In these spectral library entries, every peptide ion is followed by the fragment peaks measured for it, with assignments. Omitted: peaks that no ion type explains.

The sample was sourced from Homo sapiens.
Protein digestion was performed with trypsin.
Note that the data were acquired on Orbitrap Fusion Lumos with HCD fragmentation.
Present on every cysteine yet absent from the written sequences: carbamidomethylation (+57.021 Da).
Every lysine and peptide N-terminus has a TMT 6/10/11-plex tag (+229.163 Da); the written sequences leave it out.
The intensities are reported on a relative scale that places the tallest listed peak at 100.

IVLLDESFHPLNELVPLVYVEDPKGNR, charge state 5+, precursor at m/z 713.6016
<pre>
110.071  4 "imm. H"
120.080  7 "imm. F"
136.075  12 "imm. Y"
175.118  6 "y1"
183.148  44 "internal PL-CO"
185.164  18 "internal VL-CO"
211.143  30 "internal PL"
213.159  11 "internal VL"
230.169  8 "cleaved tag"
235.144  10 "internal VY-CO"
244.093  4 "internal NE"
263.139  4 "internal VY"
310.212  13 "internal LVP"
325.187  7 "internal PLN"
326.243  4 "internal VLL"
357.177  4 "internal LNE"
400.750  100 "y5^2"
454.230  16 "internal PLNE"
458.263  9 "y6^2"
522.786  14 "y7^2"
539.308  9 "y12^3"
567.312  5 "internal PLNEL"
572.319  22 "y8^2"
642.362  9 "b9^2"
642.864  10 "b9^2+i"
653.851  61 "y9^2"
690.892  3 "b10^2"
703.385  72 "y10^2"
747.433  7 "b11^2"
747.929  11 "b11^2+i"
759.924  21 "y11^2"
760.427  22 "y11^2+i"
783.467  6 "y5-NH3"
799.944  3 "y12-NH3^2"
800.490  27 "y5"
804.453  13 "b12^2"
804.954  18 "b12^2+i"
808.453  70 "y12^2"
860.467  6 "b13-NH3^2"
868.973  75 "b13^2"
869.476  89 "b13^2+i"
915.516  4 "y6"
916.503  3 "b14-H2O^2"
925.516  44 "b14^2"
975.049  18 "b15^2"
1027.547  4 "y7-NH3"
1044.559  7 "y7"
1143.634  4 "y8"
1146.664  4 "b8"
1283.714  25 "b9"
1306.697  8 "y9"
</pre>
Match probability: 99%

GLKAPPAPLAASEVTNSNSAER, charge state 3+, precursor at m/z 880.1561
<pre>
175.119  25 "y1"
183.148  15 "internal PL-CO"
211.143  9 "internal PL"
230.170  26 "cleaved tag"
266.150  10 "internal APP"
282.181  18 "internal APL"
287.193  9 "b1"
353.217  6 "internal APLA"
379.272  21 "b3^2"
414.789  75 "b4^2"
463.315  47 "b5^2"
547.360  100 "b7^2"
595.889  13 "b8^2"
652.426  46 "b9^2"
663.304  10 "y6"
687.944  18 "b10^2"
688.448  30 "b10^2+i"
723.467  15 "b11^2"
757.530  26 "b3"
777.348  10 "y7"
800.576  10 "a4"
828.571  46 "b4"
878.395  32 "y8"
905.947  9 "y18^2"
906.450  17 "y18^2+i"
925.626  6 "b5"
977.464  23 "y9"
1093.715  24 "b7"
1106.499  11 "y10"
1176.526  7 "y11-NH3"
1193.538  33 "y11"
1264.566  22 "y12"
1335.605  23 "y13"
1336.609  26 "y13+i"
1448.693  7 "y14"
1545.748  20 "y15"
1546.740  23 "y15+i"
</pre>
Match probability: 99%

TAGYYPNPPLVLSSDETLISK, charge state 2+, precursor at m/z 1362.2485
<pre>
212.105  4 "internal PN"
230.170  31 "cleaved tag"
308.195  13 "internal PPL"
331.218  12 "b1"
376.275  12 "y1"
402.256  16 "b2"
407.266  10 "internal PPLV"
459.276  28 "b3"
463.308  39 "y2"
520.351  7 "internal PPLVL"
576.393  16 "y3"
594.345  29 "a4"
622.340  88 "b4"
689.474  11 "y4"
757.407  40 "a5"
785.402  100 "b5"
790.517  10 "y5"
864.496  21 "y14^2"
919.562  13 "y6"
968.499  14 "a7"
996.495  68 "b7"
1034.592  6 "y7"
1121.618  10 "y8"
1208.659  15 "y9"
1321.739  13 "y10"
1516.852  6 "y12-NH3"
</pre>
Match probability: 99%

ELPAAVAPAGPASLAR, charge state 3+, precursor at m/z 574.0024
<pre>
141.102  9 "internal PA-CO"
169.097  7 "internal PA"
175.118  5 "y1"
226.118  7 "internal PAG"
230.170  7 "cleaved tag"
240.134  2 "internal PAA"
246.155  1 "y2"
297.155  1 "internal APAG"
307.685  3 "y6^2"
331.217  1 "a1"
359.213  7 "b1"
394.210  2 "internal PAGPA"
420.241  14 "y9^2"
444.303  3 "a2"
446.273  3 "y4"
455.760  2 "y10^2"
472.297  25 "b2"
517.309  4 "y5"
569.350  2 "b3"
612.391  2 "a4"
614.363  16 "y6"
640.387  37 "b4"
654.359  2 "y7-NH3"
671.384  34 "y7"
683.428  10 "a5"
711.424  100 "b5"
742.421  26 "y8"
782.496  3 "a6"
810.493  24 "b6"
821.464  2 "y9-H2O"
822.451  4 "y9-NH3"
839.474  85 "y9"
853.532  2 "a7"
881.530  16 "b7"
893.486  1 "y10-NH3"
910.509  11 "y10"
1009.578  1 "y11"
</pre>
Match probability: 99%

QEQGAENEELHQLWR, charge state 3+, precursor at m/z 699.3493
<pre>
110.071  43 "imm. H"
159.091  6 "imm. W"
175.118  29 "y1"
230.170  100 "cleaved tag"
344.171  8 "y2-NH3"
358.228  18 "b1"
361.195  16 "y2"
370.205  23 "y5^2"
459.277  9 "a2"
474.285  21 "y3"
487.270  23 "b2"
602.341  30 "y4"
615.330  23 "b3"
672.354  39 "b4"
725.385  9 "b5-H2O"
739.396  47 "y5"
743.387  33 "b5"
852.483  23 "y6"
872.428  36 "b6"
981.533  12 "y7"
986.469  9 "b7"
1244.565  19 "b9"
</pre>
Match probability: 99%